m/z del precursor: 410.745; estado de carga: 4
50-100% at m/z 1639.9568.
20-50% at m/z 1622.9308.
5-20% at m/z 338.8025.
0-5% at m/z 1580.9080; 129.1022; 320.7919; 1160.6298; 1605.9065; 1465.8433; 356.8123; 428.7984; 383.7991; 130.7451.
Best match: RRQPKYPRKSAPR
Chance of being right: 45%
Measured neutral mass: 1638.951 Da
Peak identities: 1465.8433 b12; 1639.9568 precursor

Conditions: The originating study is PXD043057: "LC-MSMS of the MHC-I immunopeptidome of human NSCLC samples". Species: Homo sapiens. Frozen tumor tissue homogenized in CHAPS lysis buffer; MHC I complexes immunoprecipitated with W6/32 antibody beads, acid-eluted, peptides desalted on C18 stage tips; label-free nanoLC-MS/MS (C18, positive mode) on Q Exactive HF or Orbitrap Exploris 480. The sample: material: lung tumor tissue; clinical group: non-small cell lung carcinoma; extract: MHC class I immunoprecipitation (W6/32), eluted peptides. Undigested sample; no protease applied.